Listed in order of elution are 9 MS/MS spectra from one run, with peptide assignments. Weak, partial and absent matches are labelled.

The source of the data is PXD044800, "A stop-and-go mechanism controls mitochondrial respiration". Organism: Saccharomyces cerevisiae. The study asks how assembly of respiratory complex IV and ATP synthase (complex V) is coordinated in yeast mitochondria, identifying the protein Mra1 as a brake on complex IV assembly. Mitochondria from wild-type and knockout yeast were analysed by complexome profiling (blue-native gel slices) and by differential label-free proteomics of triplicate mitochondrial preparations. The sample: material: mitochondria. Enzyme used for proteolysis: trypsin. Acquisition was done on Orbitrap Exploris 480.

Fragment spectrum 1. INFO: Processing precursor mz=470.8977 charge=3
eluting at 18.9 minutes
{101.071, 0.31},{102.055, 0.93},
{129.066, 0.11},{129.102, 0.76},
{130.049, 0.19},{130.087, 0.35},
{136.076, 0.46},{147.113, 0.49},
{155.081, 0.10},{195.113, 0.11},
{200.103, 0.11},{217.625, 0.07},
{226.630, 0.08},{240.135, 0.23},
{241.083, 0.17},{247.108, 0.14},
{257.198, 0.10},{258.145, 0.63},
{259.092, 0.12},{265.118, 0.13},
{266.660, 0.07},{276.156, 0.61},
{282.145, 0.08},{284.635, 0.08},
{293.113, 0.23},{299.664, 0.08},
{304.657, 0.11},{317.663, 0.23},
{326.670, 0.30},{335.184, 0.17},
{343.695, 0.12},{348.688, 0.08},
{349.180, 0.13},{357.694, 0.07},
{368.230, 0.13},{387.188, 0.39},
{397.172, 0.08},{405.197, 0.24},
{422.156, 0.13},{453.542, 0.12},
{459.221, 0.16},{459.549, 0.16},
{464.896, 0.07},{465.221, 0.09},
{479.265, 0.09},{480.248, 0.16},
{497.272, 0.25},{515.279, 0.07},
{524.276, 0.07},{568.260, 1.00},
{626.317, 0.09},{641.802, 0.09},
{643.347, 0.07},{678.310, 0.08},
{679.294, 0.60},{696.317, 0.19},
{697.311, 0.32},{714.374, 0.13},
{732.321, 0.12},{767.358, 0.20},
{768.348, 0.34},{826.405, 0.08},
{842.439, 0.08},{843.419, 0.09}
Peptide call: KKEEQAQ(+0.98)YEEK
Reliability: weak, 50%
Not ruled out: KKEEQAQYEEK picked at isotope +1 (weak, 45%)
Marked peaks (best match): immonium Q at 101.07; immonium E at 102.06; b2 2+ at 129.10; y1-NH3 at 130.09; immonium Y at 136.08; y1 at 147.11; internal-QA at 200.10; internal-EE-H2O at 241.08; b2 at 257.20; b4 2+ at 258.15; internal-EE at 259.09; internal-Q(+0.98)Y-CO at 265.12; y2 at 276.16; y4 2+ at 284.64; internal-Q(+0.98)Y at 293.11; b6-H2O 2+ at 348.69; b6-NH3 2+ at 349.18; b6 2+ at 357.69; b3-H2O at 368.23; y3-H2O at 387.19; y3 at 405.20; internal-Q(+0.98)YE at 422.16; p-H2O 3+ at 464.90; p-NH3 3+ at 465.22; b4-H2O at 497.27; b4 at 515.28; y4 at 568.26; b5-NH3 at 626.32; y10 2+ at 641.80; b5 at 643.35; y5-H2O at 679.29; y5 at 697.31; b6 at 714.37; y6 at 768.35; b7-NH3 at 826.41; b7 at 843.42

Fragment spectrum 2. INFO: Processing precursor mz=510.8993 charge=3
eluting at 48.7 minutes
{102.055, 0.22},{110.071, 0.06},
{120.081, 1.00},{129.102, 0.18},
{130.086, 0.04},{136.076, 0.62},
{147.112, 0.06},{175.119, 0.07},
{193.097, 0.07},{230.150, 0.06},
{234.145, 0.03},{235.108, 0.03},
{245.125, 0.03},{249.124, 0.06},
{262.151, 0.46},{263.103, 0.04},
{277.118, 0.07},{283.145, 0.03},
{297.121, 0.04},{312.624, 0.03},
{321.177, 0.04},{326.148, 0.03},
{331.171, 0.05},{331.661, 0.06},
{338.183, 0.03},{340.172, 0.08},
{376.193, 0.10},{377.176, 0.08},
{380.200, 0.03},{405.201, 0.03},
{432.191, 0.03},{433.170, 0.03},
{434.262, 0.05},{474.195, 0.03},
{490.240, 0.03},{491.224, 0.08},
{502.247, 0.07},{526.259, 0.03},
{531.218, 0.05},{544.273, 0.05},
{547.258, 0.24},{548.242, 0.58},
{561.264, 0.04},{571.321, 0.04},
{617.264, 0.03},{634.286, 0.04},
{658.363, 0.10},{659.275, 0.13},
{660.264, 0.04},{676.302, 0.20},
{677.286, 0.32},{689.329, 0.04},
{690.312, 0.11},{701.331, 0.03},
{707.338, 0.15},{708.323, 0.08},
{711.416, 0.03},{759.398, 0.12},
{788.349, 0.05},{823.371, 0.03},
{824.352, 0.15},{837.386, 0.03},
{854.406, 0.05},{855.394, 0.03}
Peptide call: TKEQGYFEGNN(+0.98)SR
Reliability: strong, 95%
PTMs: deamidation on N11
Elemental formula: C64H95N19O25
Mass error: +0.9 ppm
Marked peaks: immonium E at 102.06; immonium F at 120.08; immonium Y at 136.08; y1 at 175.12; b2 at 230.15; y2-NH3 at 245.13; internal-FE-CO at 249.12; y2 at 262.15; internal-FE at 277.12; y3 at 377.18; y4-NH3 at 474.20; y4 at 491.22; b5-H2O at 526.26; y5-NH3 at 531.22; b5 at 544.27; y5 at 548.24; y6-H2O at 659.28; y6-NH3 at 660.26; y6 at 677.29; b6-H2O at 689.33; b6-NH3 at 690.31; b6 at 707.34; y7 at 824.35; b7-NH3 at 837.39; b7 at 854.41

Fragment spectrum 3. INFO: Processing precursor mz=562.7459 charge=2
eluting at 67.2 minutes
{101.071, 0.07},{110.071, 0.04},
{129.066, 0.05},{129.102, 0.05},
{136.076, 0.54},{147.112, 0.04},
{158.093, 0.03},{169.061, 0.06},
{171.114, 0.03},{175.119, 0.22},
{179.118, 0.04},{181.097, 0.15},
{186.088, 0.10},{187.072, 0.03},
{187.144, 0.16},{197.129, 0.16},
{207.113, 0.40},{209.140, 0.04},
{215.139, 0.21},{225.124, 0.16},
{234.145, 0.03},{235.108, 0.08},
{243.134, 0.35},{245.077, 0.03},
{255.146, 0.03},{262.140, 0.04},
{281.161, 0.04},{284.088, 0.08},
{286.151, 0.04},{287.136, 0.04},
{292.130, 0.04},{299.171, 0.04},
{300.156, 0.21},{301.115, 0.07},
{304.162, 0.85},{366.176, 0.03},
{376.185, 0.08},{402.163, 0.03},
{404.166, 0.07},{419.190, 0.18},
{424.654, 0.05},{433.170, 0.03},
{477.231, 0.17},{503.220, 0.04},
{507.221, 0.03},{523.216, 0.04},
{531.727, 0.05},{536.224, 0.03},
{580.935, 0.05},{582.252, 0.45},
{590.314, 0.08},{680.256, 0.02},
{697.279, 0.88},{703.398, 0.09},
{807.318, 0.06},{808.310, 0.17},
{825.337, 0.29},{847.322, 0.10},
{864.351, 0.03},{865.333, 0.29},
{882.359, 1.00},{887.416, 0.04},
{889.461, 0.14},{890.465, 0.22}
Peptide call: (+27.99)-TLGQDYDER
Reliability: strong, 90%
PTMs: formylation on the N-terminus
Elemental formula: C46H69N13O20
Mass error: -0.8 ppm
Marked peaks: immonium Q at 101.07; immonium Y at 136.08; y1-NH3 at 158.09; internal-LG at 171.11; y1 at 175.12; internal-GQ at 186.09; a2 at 215.14; b2-H2O at 225.12; b2 at 243.13; internal-DE at 245.08; y2-H2O at 286.15; y2-NH3 at 287.14; internal-LGQ at 299.17; b3 at 300.16; internal-GQD at 301.12; y2 at 304.16; y3-NH3 at 402.16; y6-H2O 2+ at 404.17; y3 at 419.19; y7-NH3 2+ at 433.17; y4 at 582.25; y5-NH3 at 680.26; y5 at 697.28; y6-NH3 at 808.31; y6 at 825.34; y7-H2O at 864.35; y7-NH3 at 865.33; y7 at 882.36

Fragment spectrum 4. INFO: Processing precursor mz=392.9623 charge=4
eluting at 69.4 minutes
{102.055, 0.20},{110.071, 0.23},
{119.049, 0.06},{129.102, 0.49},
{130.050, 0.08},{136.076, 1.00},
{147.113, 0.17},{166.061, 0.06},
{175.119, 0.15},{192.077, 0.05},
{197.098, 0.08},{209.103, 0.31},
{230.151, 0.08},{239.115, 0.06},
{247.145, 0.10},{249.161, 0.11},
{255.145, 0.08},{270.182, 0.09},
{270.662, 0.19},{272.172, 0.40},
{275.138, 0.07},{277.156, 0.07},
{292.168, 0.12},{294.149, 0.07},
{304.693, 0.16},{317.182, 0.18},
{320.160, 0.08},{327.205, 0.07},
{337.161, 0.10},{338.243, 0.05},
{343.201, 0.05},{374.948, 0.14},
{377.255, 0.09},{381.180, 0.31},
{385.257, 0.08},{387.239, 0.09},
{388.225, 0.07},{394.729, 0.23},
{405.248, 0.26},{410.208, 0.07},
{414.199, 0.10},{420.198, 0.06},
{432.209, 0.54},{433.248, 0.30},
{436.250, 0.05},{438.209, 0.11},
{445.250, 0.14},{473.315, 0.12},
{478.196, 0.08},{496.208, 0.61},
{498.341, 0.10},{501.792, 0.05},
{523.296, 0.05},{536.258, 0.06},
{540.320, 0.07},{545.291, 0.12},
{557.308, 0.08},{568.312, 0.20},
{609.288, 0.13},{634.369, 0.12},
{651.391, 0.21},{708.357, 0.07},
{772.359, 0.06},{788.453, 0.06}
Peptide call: AHQTELTHH(+15.99)LLPR
Reliability: moderate, 70%
Marked peaks: immonium E at 102.06; immonium H at 110.07; y1 at 175.12; b2 at 209.10; y2-NH3 at 255.15; y2 at 272.17; b3 at 337.16; y3 at 385.26; y6 2+ at 394.73; b4-H2O at 420.20; y7-H2O 2+ at 436.25; b4 at 438.21; y7 2+ at 445.25; y4 at 498.34; y8 2+ at 501.79; b9 2+ at 536.26; y9-H2O 2+ at 557.31; y5-NH3 at 634.37; y5 at 651.39; y6 at 788.45

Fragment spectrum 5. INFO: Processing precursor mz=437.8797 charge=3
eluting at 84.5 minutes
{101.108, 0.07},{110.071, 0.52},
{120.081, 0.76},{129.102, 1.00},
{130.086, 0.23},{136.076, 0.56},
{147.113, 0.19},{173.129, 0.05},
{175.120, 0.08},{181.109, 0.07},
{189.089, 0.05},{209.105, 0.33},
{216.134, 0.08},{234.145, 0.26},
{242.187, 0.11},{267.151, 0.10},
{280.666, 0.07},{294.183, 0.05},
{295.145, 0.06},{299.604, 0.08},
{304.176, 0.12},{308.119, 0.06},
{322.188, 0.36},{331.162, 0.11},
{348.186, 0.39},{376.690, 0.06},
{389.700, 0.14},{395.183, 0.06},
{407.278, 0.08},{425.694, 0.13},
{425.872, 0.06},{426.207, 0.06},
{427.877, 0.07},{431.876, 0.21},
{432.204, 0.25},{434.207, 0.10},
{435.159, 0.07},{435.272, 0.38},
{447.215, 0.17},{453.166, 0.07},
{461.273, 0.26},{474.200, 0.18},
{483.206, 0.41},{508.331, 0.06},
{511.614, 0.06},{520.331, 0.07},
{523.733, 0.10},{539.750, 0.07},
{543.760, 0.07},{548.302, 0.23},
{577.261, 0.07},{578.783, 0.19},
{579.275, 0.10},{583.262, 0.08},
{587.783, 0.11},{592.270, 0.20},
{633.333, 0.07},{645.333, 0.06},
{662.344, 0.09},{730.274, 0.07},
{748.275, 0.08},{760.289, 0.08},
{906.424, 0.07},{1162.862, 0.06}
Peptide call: HALIVYDDLSK with a calcium ion in place of two protons (+37.947 Da) (unlocalised)
Reliability: strong, 90%
Marked peaks: immonium K at 101.11; immonium H at 110.07; y1-H2O at 129.10; y1-NH3 at 130.09; immonium Y at 136.08; y1 at 147.11; a2 at 181.11; b2 at 209.11; y2-H2O at 216.13; y2 at 234.15; y5-NH3 2+ at 299.60; b3-H2O at 304.18; y5 2+ at 308.12; b3 at 322.19; a4 at 407.28; b7 2+ at 425.69; p-H2O 3+ at 431.88; p-NH3 3+ at 432.20; b4 at 435.27; b8-H2O 2+ at 474.20; b8 2+ at 483.21; b9 2+ at 539.75; y9-NH3 2+ at 543.76; y10-H2O 2+ at 578.78; y10-NH3 2+ at 579.28; b10 2+ at 583.26; y10 2+ at 587.78; y6-H2O at 760.29

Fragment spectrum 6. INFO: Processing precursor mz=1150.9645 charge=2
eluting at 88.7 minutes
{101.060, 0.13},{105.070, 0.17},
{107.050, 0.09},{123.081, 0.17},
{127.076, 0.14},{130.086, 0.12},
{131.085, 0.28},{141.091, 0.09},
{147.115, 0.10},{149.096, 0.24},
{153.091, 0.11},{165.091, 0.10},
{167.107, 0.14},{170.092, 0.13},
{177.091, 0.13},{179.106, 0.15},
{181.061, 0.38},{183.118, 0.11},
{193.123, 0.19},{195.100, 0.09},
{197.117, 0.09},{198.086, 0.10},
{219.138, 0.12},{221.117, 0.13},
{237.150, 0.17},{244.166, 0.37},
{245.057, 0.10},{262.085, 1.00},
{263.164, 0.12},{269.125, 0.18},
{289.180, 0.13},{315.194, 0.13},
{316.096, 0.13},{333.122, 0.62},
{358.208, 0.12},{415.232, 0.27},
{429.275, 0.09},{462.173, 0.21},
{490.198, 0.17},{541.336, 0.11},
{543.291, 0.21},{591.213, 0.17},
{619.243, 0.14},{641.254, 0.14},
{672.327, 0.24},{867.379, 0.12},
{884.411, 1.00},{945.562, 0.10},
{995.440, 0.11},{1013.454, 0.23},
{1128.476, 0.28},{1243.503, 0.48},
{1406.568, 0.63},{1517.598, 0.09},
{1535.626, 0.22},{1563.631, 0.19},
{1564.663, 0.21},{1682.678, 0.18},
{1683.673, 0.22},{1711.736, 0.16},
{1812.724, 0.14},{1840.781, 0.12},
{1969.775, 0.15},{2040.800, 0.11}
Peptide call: NM(+15.99)AE(+14.02)E(+14.02)FEYDDEPDEQGNPK
Reliability: strong, 90%
PTMs: oxidation on M2, methylation on E4 and methylation on E5
Elemental formula: C96H137N23O41S
Mass error: +3.5 ppm
Marked peaks: y1-NH3 at 130.09; y1 at 147.12; b2-CH4SO at 198.09; y2 at 244.17; b2-NH3 at 245.06; b2 at 262.09; b3-CH4SO at 269.13; b3-NH3 at 316.10; b3 at 333.12; y3 at 358.21; y4 at 415.23; y5 at 543.29; b5 at 619.24; internal-PDEQGN at 641.25; y6 at 672.33; y8-NH3 at 867.38; y8 at 884.41; y9-H2O at 995.44; y9 at 1013.45; y10 at 1128.48; y11 at 1243.50; y12 at 1406.57; y13-H2O at 1517.60; y13 at 1535.63; y14 at 1682.68; y14 isotope at 1683.67

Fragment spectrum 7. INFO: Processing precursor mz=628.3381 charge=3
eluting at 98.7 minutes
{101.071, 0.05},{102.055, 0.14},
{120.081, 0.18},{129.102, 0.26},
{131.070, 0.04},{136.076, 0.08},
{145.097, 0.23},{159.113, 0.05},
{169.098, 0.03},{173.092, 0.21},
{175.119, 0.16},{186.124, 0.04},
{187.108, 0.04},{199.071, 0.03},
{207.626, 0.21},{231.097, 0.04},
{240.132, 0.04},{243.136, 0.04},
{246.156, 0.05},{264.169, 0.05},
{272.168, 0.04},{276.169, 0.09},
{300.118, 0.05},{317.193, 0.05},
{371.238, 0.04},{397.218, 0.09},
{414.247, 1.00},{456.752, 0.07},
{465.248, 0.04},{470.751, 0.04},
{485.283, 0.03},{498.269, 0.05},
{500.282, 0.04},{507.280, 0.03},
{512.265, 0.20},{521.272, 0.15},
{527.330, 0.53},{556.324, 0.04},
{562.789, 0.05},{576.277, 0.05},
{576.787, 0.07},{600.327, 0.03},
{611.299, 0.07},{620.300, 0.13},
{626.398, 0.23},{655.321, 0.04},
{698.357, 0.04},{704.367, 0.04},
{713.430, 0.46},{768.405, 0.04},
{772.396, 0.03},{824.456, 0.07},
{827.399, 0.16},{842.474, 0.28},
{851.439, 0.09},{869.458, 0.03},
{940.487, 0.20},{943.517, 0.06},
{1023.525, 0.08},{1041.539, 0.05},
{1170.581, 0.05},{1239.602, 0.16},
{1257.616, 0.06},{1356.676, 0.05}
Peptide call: TAFKPH(+15.99)ELTESVLPAAR
Reliability: weak, 40%
Not ruled out: TAFKP(+15.99)HELTESVLPAAR (very weak, 25%)
Marked peaks (best match): immonium E at 102.06; immonium F at 120.08; a2 at 145.10; internal-SV-CO at 159.11; internal-PA at 169.10; b2 at 173.09; y1 at 175.12; internal-SV at 187.11; y4 2+ at 207.63; internal-TE at 231.10; internal-PAA at 240.13; internal-EL at 243.14; y2 at 246.16; y5 2+ at 264.17; internal-FK at 276.17; y3 at 317.19; y4-NH3 at 397.22; y4 at 414.25; b8 2+ at 470.75; b9-H2O 2+ at 512.27; b9 2+ at 521.27; y5 at 527.33; b10-H2O 2+ at 576.79; b11-H2O 2+ at 620.30; y6 at 626.40; b6 at 698.36; y7 at 713.43; y8-H2O at 824.46; b7 at 827.40; y8 at 842.47; b8 at 940.49; y9 at 943.52; b9-H2O at 1023.53; b9 at 1041.54; b10 at 1170.58; b11-H2O at 1239.60; b11 at 1257.62; b12 at 1356.68

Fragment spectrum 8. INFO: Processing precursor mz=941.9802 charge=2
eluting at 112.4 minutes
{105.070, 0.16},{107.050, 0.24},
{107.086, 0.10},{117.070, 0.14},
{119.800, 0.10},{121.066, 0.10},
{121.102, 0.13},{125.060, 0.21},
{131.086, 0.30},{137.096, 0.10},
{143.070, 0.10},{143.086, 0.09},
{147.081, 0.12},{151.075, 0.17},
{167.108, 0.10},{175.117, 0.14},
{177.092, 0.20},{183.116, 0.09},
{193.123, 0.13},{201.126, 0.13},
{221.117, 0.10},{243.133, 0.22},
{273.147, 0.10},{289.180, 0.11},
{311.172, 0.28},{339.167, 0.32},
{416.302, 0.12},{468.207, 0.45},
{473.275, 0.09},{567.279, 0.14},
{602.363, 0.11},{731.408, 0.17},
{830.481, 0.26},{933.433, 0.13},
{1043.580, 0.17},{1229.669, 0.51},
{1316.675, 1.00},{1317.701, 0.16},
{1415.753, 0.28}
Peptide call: (-18.01)-ENLEVSGENVVEADLKR
Reliability: moderate, 75%
Marked peaks: y1 at 175.12; internal-LE at 243.13; a3 at 311.17; b3 at 339.17; y3 at 416.30; b4 at 468.21; b5 at 567.28; y5 at 602.36; y6 at 731.41; y7 at 830.48; y9 at 1043.58; y11 at 1229.67; y12 at 1316.68; y13 at 1415.75

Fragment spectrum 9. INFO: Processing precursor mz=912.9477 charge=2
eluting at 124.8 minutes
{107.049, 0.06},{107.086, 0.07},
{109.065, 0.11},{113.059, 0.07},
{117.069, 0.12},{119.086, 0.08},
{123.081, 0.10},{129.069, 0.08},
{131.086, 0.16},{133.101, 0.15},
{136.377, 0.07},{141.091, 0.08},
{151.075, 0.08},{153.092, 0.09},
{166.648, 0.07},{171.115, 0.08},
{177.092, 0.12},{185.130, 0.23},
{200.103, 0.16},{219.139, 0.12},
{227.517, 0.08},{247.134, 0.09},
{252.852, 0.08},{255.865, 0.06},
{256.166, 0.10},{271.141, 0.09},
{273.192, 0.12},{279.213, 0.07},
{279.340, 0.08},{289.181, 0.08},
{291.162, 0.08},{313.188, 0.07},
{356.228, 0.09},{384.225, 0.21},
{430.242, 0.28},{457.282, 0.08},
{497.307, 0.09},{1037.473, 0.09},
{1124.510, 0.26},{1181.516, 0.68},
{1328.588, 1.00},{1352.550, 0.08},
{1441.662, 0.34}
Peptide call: LAAQIFGSYN(-17.03)AFEPASR
Reliability: moderate, 70%
Marked peaks: b2 at 185.13; internal-AQ at 200.10; b3 at 256.17; internal-AAQ at 271.14; internal-AQI at 313.19; a4 at 356.23; b4 at 384.23; y4 at 430.24; b5 at 497.31; y9 at 1037.47; y10 at 1124.51; y11 at 1181.52; y12 at 1328.59; y13 at 1441.66